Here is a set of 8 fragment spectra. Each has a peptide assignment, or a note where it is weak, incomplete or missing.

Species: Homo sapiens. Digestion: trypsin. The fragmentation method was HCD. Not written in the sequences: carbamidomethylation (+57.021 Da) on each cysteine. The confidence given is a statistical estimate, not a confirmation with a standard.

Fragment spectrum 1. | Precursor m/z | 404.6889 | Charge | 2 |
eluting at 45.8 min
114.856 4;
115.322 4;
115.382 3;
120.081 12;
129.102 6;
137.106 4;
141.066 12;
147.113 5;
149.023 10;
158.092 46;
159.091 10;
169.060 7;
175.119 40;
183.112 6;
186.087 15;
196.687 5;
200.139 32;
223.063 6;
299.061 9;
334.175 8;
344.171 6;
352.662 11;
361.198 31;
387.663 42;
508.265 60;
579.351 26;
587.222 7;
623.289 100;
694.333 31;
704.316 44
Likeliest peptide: NADFWR (confidence 99%)
Calculated mass: 807.3664 Da
Backbone bonds with an ion: 5 of 5
Organism: Homo sapiens
Fragment assignments:
114.856 4 <n/a>;
115.322 4 <n/a>;
115.382 3 <n/a>;
120.081 12 <imm. F>;
129.102 6 <n/a>;
137.106 4 <n/a>;
141.066 12 <n/a>;
147.113 5 <n/a>;
149.023 10 <n/a>;
158.092 46 <a2>;
159.091 10 <imm. W>;
169.060 7 <b2-NH3>;
175.119 40 <y1>;
183.112 6 <n/a>;
186.087 15 <b2>;
196.687 5 <n/a>;
200.139 32 <n/a>;
223.063 6 <n/a>;
299.061 9 <n/a>;
334.175 8 <n/a>;
344.171 6 <y2-NH3>;
352.662 11 <n/a>;
361.198 31 <y2>;
387.663 42 <n/a>;
508.265 60 <y3>;
579.351 26 <n/a>;
587.222 7 <n/a>;
623.289 100 <y4>;
694.333 31 <y5>;
704.316 44 <n/a>

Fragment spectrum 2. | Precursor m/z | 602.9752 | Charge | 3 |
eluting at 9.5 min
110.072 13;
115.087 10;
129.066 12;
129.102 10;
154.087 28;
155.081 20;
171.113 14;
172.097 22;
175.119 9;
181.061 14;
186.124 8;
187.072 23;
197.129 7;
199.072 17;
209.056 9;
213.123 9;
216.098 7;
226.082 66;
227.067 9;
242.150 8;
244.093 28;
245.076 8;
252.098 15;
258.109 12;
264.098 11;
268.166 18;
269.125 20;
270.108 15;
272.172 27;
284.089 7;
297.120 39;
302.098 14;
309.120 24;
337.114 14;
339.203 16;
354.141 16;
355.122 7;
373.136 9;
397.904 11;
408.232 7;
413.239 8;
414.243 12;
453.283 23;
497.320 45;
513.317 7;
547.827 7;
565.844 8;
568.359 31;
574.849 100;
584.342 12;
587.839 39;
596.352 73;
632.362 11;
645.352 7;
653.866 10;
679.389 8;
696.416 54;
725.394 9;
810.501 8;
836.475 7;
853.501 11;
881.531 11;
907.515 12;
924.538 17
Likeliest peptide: ENAGEDPGLAR[Deamidated]QAPKPR (confidence 95%)
Calculated mass: 1805.9020 Da
Backbone bonds with an ion: 11 of 16
Organism: Homo sapiens
Fragment assignments:
110.072 13 <n/a>;
115.087 10 <n/a>;
129.066 12 <int. AG>;
129.102 10 <n/a>;
154.087 28 <n/a>;
155.081 20 <int. PG>;
171.113 14 <int. GL>;
172.097 22 <n/a>;
175.119 9 <y1>;
181.061 14 <n/a>;
186.124 8 <n/a>;
187.072 23 <int. GE>;
197.129 7 <n/a>;
199.072 17 <n/a>;
209.056 9 <n/a>;
213.123 9 <n/a>;
216.098 7 <a2>;
226.082 66 <b2-H2O>;
227.067 9 <b2-NH3>;
242.150 8 <int. GLA>;
244.093 28 <b2>;
245.076 8 <int. ED>;
252.098 15 <n/a>;
258.109 12 <int. AGE>;
264.098 11 <n/a>;
268.166 18 <int. PGL>;
269.125 20 <n/a>;
270.108 15 <int. DPG>;
272.172 27 <y2>;
284.089 7 <int. GED-H2O>;
297.120 39 <b3-H2O>;
302.098 14 <int. GED>;
309.120 24 <n/a>;
337.114 14 <n/a>;
339.203 16 <int. PGLA>;
354.141 16 <b4-H2O>;
355.122 7 <b4-NH3>;
373.136 9 <int. AGED>;
397.904 11 <n/a>;
408.232 7 <n/a>;
413.239 8 <n/a>;
414.243 12 <n/a>;
453.283 23 <n/a>;
497.320 45 <y4>;
513.317 7 <n/a>;
547.827 7 <y10^2+>;
565.844 8 <n/a>;
568.359 31 <y5>;
574.849 100 <n/a>;
584.342 12 <n/a>;
587.839 39 <y11-NH3^2+>;
596.352 73 <y11^2+>;
632.362 11 <n/a>;
645.352 7 <y12-NH3^2+>;
653.866 10 <y12^2+>;
679.389 8 <y6-NH3>;
696.416 54 <y6>;
725.394 9 <n/a>;
810.501 8 <n/a>;
836.475 7 <y7-NH3>;
853.501 11 <y7>;
881.531 11 <n/a>;
907.515 12 <y8-NH3>;
924.538 17 <y8>

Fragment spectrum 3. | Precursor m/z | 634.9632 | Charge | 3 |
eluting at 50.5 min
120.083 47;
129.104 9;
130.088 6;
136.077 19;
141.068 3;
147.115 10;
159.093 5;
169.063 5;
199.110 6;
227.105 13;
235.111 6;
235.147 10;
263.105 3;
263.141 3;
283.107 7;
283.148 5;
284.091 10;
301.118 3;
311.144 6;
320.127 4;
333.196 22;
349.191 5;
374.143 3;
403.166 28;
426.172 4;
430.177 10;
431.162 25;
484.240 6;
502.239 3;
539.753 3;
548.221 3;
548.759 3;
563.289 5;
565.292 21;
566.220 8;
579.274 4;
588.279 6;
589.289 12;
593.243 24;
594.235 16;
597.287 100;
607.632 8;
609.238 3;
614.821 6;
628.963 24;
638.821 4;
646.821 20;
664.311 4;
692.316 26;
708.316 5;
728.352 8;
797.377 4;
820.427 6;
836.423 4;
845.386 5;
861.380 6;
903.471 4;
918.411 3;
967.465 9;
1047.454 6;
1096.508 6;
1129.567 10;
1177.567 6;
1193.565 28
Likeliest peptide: QGDFYVPEM[Oxidation]KETEWK (confidence 99%)
Calculated mass: 1901.8506 Da
Backbone bonds with an ion: 10 of 14
Organism: Homo sapiens
Fragment assignments:
120.083 47 <imm. F>;
129.104 9 <y1-H2O>;
130.088 6 <y1-NH3>;
136.077 19 <imm. Y>;
141.068 3 <n/a>;
147.115 10 <y1>;
159.093 5 <imm. W>;
169.063 5 <b2-NH3>;
199.110 6 <int. PE-CO>;
227.105 13 <int. PE>;
235.111 6 <int. DF-CO>;
235.147 10 <int. YV-CO>;
263.105 3 <int. DF>;
263.141 3 <int. YV>;
283.107 7 <b3-H2O>;
283.148 5 <int. FY-CO>;
284.091 10 <b3-NH3>;
301.118 3 <b3>;
311.144 6 <int. FY>;
320.127 4 <int. GDF>;
333.196 22 <y2>;
349.191 5 <n/a>;
374.143 3 <int. PEM[Oxidation]>;
403.166 28 <n/a>;
426.172 4 <int. DFY>;
430.177 10 <b4-H2O>;
431.162 25 <b4-NH3>;
484.240 6 <y7^2+>;
502.239 3 <int. PEM[Oxidation]K>;
539.753 3 <y8-H2O^2+>;
548.221 3 <n/a>;
548.759 3 <y8^2+>;
563.289 5 <y4>;
565.292 21 <n/a>;
566.220 8 <n/a>;
579.274 4 <n/a>;
588.279 6 <y9-H2O^2+>;
589.289 12 <n/a>;
593.243 24 <b5-H2O>;
594.235 16 <n/a>;
597.287 100 <y9^2+>;
607.632 8 <n/a>;
609.238 3 <n/a>;
614.821 6 <y10-CH4SO^2+>;
628.963 24 <precursor-H2O^3+>;
638.821 4 <n/a>;
646.821 20 <y10^2+>;
664.311 4 <n/a>;
692.316 26 <b6-H2O>;
708.316 5 <n/a>;
728.352 8 <y11^2+>;
797.377 4 <n/a>;
820.427 6 <y6>;
836.423 4 <n/a>;
845.386 5 <n/a>;
861.380 6 <n/a>;
903.471 4 <y7-CH4SO>;
918.411 3 <b8-H2O>;
967.465 9 <y7>;
1047.454 6 <n/a>;
1096.508 6 <y8>;
1129.567 10 <y9-CH4SO>;
1177.567 6 <n/a>;
1193.565 28 <y9>

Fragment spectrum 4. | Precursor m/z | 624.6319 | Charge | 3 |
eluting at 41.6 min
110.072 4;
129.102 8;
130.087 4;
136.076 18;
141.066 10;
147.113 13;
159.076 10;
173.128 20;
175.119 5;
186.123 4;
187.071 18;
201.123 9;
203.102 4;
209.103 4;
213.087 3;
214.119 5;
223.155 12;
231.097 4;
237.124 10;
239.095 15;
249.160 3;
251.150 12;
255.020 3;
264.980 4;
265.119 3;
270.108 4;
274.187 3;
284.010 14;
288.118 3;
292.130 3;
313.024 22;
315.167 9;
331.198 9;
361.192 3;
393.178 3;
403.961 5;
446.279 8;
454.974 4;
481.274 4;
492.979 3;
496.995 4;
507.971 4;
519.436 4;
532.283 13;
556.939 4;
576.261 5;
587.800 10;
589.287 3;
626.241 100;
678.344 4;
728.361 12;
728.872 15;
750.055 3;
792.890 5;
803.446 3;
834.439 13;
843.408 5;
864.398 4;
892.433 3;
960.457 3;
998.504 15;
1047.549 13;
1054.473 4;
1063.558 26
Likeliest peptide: ADTQTYQ[Deamidated]PYNKDWIK (confidence 60%); else ADTQ[Deamidated]TYQPYNKDWIK (confidence 35%)
These differ only in where the modification sits.
Organism: Homo sapiens
Fragment assignments for the first candidate:
110.072 4 <n/a>;
129.102 8 <y1-H2O>;
130.087 4 <y1-NH3>;
136.076 18 <imm. Y>;
141.066 10 <n/a>;
147.113 13 <y1>;
159.076 10 <a2>;
173.128 20 <n/a>;
175.119 5 <n/a>;
186.123 4 <n/a>;
187.071 18 <b2>;
201.123 9 <n/a>;
203.102 4 <n/a>;
209.103 4 <n/a>;
213.087 3 <n/a>;
214.119 5 <n/a>;
223.155 12 <n/a>;
231.097 4 <n/a>;
237.124 10 <n/a>;
239.095 15 <n/a>;
249.160 3 <n/a>;
251.150 12 <n/a>;
255.020 3 <n/a>;
264.980 4 <n/a>;
265.119 3 <n/a>;
270.108 4 <b3-H2O>;
274.187 3 <n/a>;
284.010 14 <n/a>;
288.118 3 <b3>;
292.130 3 <n/a>;
313.024 22 <n/a>;
315.167 9 <n/a>;
331.198 9 <n/a>;
361.192 3 <n/a>;
393.178 3 <int. QTY>;
403.961 5 <n/a>;
446.279 8 <y3>;
454.974 4 <n/a>;
481.274 4 <n/a>;
492.979 3 <n/a>;
496.995 4 <n/a>;
507.971 4 <n/a>;
519.436 4 <n/a>;
532.283 13 <y8^2+>;
556.939 4 <n/a>;
576.261 5 <n/a>;
587.800 10 <y9-H2O^2+>;
589.287 3 <n/a>;
626.241 100 <n/a>;
678.344 4 <y10^2+>;
728.361 12 <n/a>;
728.872 15 <y11^2+>;
750.055 3 <n/a>;
792.890 5 <y12^2+>;
803.446 3 <y6>;
834.439 13 <n/a>;
843.408 5 <y13^2+>;
864.398 4 <n/a>;
892.433 3 <n/a>;
960.457 3 <n/a>;
998.504 15 <n/a>;
1047.549 13 <n/a>;
1054.473 4 <n/a>;
1063.558 26 <y8>

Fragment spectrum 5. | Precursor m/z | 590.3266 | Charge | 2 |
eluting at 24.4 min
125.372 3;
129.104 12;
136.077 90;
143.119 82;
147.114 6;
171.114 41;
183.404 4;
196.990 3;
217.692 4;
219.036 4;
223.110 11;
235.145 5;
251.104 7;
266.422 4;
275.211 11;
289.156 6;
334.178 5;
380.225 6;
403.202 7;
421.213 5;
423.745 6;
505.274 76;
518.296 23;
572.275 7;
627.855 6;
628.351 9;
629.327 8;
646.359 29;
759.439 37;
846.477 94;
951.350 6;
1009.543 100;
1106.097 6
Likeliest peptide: AVYSIQNEKK (confidence 99%)
Calculated mass: 1178.6295 Da
Backbone bonds with an ion: 7 of 9
Organism: Homo sapiens
Fragment assignments:
125.372 3 <n/a>;
129.104 12 <y1-H2O>;
136.077 90 <imm. Y>;
143.119 82 <a2>;
147.114 6 <y1>;
171.114 41 <b2>;
183.404 4 <n/a>;
196.990 3 <n/a>;
217.692 4 <n/a>;
219.036 4 <n/a>;
223.110 11 <int. YS-CO>;
235.145 5 <n/a>;
251.104 7 <int. YS>;
266.422 4 <n/a>;
275.211 11 <y2>;
289.156 6 <n/a>;
334.178 5 <b3>;
380.225 6 <y6^2+>;
403.202 7 <b4-H2O>;
421.213 5 <b4>;
423.745 6 <y7^2+>;
505.274 76 <y8^2+>;
518.296 23 <y4>;
572.275 7 <n/a>;
627.855 6 <n/a>;
628.351 9 <y5-H2O>;
629.327 8 <y5-NH3>;
646.359 29 <y5>;
759.439 37 <y6>;
846.477 94 <y7>;
951.350 6 <n/a>;
1009.543 100 <y8>;
1106.097 6 <n/a>

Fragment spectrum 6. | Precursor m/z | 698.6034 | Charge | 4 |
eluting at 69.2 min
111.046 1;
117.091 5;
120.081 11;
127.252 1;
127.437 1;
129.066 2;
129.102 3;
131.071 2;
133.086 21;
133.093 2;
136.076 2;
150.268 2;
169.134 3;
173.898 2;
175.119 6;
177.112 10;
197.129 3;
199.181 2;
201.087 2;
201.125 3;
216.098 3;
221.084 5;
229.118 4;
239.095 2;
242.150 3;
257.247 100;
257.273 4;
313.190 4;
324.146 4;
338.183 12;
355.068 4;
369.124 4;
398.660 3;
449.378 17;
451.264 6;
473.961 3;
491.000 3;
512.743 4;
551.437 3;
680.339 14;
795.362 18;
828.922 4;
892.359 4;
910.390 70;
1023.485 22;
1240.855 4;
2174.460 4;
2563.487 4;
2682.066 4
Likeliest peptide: QLAELNKNPVEGFSAGLIDDNDLYR (confidence 90%)
Calculated mass: 2790.3824 Da
Backbone bonds with an ion: 9 of 24
Organism: Homo sapiens
Fragment assignments:
111.046 1 <n/a>;
117.091 5 <n/a>;
120.081 11 <imm. F>;
127.252 1 <n/a>;
127.437 1 <n/a>;
129.066 2 <n/a>;
129.102 3 <n/a>;
131.071 2 <n/a>;
133.086 21 <n/a>;
133.093 2 <n/a>;
136.076 2 <imm. Y>;
150.268 2 <n/a>;
169.134 3 <n/a>;
173.898 2 <n/a>;
175.119 6 <y1>;
177.112 10 <n/a>;
197.129 3 <n/a>;
199.181 2 <n/a>;
201.087 2 <n/a>;
201.125 3 <n/a>;
216.098 3 <int. SAG>;
221.084 5 <n/a>;
229.118 4 <n/a>;
239.095 2 <n/a>;
242.150 3 <b2>;
257.247 100 <n/a>;
257.273 4 <n/a>;
313.190 4 <b3>;
324.146 4 <n/a>;
338.183 12 <y2>;
355.068 4 <n/a>;
369.124 4 <n/a>;
398.660 3 <n/a>;
449.378 17 <n/a>;
451.264 6 <y3>;
473.961 3 <n/a>;
491.000 3 <n/a>;
512.743 4 <n/a>;
551.437 3 <n/a>;
680.339 14 <y5>;
795.362 18 <y6>;
828.922 4 <n/a>;
892.359 4 <n/a>;
910.390 70 <y7>;
1023.485 22 <y8>;
1240.855 4 <n/a>;
2174.460 4 <n/a>;
2563.487 4 <n/a>;
2682.066 4 <n/a>

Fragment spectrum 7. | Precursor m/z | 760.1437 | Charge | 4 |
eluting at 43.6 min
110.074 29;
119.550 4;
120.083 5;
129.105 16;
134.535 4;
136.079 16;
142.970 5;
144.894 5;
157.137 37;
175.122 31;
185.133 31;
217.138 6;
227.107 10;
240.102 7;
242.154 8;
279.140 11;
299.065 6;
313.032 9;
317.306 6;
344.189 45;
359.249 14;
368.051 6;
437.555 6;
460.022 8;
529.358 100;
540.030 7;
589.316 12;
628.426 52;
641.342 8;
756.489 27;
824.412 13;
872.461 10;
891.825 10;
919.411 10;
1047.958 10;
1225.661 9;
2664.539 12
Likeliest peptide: LAIEAGFRHIDSAHLYNN[Deamidated]EEQVGLAIR (confidence 15%); else LAIEAGFRHIDSAHLYNNEEQVGLAIR picked at isotope +1 (confidence 15%); else LAIEAGFRHIDSAHLYN[Deamidated]NEEQVGLAIR (confidence 15%); else LAIEAGFRHIDSAHLYNNEEQ[Deamidated]VGLAIR (confidence 10%); else other (confidence 45%)
Fragment assignments for the first candidate:
110.074 29 <imm. H>;
119.550 4 <n/a>;
120.083 5 <imm. F>;
129.105 16 <n/a>;
134.535 4 <n/a>;
136.079 16 <imm. Y>;
142.970 5 <n/a>;
144.894 5 <n/a>;
157.137 37 <n/a>;
175.122 31 <n/a>;
185.133 31 <n/a>;
217.138 6 <n/a>;
227.107 10 <n/a>;
240.102 7 <n/a>;
242.154 8 <n/a>;
279.140 11 <n/a>;
299.065 6 <n/a>;
313.032 9 <n/a>;
317.306 6 <n/a>;
344.189 45 <n/a>;
359.249 14 <n/a>;
368.051 6 <n/a>;
437.555 6 <n/a>;
460.022 8 <n/a>;
529.358 100 <n/a>;
540.030 7 <n/a>;
589.316 12 <n/a>;
628.426 52 <y6>;
641.342 8 <n/a>;
756.489 27 <n/a>;
824.412 13 <n/a>;
872.461 10 <n/a>;
891.825 10 <n/a>;
919.411 10 <n/a>;
1047.958 10 <n/a>;
1225.661 9 <n/a>;
2664.539 12 <n/a>

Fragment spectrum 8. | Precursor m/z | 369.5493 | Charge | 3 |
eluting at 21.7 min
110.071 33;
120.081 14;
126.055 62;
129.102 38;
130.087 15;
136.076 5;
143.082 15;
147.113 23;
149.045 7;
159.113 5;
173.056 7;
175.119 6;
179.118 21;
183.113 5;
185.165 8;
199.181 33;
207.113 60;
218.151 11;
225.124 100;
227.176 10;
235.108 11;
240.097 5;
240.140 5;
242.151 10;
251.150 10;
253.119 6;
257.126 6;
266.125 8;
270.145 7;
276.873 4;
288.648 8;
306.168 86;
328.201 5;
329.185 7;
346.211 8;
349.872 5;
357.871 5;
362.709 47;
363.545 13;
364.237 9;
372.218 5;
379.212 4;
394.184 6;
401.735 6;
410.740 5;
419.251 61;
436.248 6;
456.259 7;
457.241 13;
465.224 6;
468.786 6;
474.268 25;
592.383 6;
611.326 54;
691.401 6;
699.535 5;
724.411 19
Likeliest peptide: [Acetyl]-QVLLHQQAK (confidence 99%)
Calculated mass: 1105.6244 Da
Backbone bonds with an ion: 8 of 8
Organism: Homo sapiens
Fragment assignments:
110.071 33 <imm. H>;
120.081 14 <n/a>;
126.055 62 <n/a>;
129.102 38 <y1-H2O>;
130.087 15 <y1-NH3>;
136.076 5 <n/a>;
143.082 15 <a1>;
147.113 23 <y1>;
149.045 7 <n/a>;
159.113 5 <n/a>;
173.056 7 <n/a>;
175.119 6 <n/a>;
179.118 21 <n/a>;
183.113 5 <n/a>;
185.165 8 <n/a>;
199.181 33 <int. LL-CO>;
207.113 60 <n/a>;
218.151 11 <y2>;
225.124 100 <n/a>;
227.176 10 <int. LL>;
235.108 11 <n/a>;
240.097 5 <n/a>;
240.140 5 <n/a>;
242.151 10 <a2>;
251.150 10 <int. LH>;
253.119 6 <b2-NH3>;
257.126 6 <int. QQ>;
266.125 8 <int. HQ>;
270.145 7 <b2>;
276.873 4 <n/a>;
288.648 8 <n/a>;
306.168 86 <y5^2+>;
328.201 5 <y3-H2O>;
329.185 7 <y3-NH3>;
346.211 8 <y3>;
349.872 5 <n/a>;
357.871 5 <n/a>;
362.709 47 <y6^2+>;
363.545 13 <precursor-H2O^3+>;
364.237 9 <int. LLH>;
372.218 5 <b6-H2O^2+>;
379.212 4 <int. LHQ>;
394.184 6 <int. HQQ>;
401.735 6 <n/a>;
410.740 5 <y7-NH3^2+>;
419.251 61 <y7^2+>;
436.248 6 <b7-H2O^2+>;
456.259 7 <y4-H2O>;
457.241 13 <y4-NH3>;
465.224 6 <int. HQQA>;
468.786 6 <y8^2+>;
474.268 25 <y4>;
592.383 6 <n/a>;
611.326 54 <y5>;
691.401 6 <n/a>;
699.535 5 <n/a>;
724.411 19 <y6>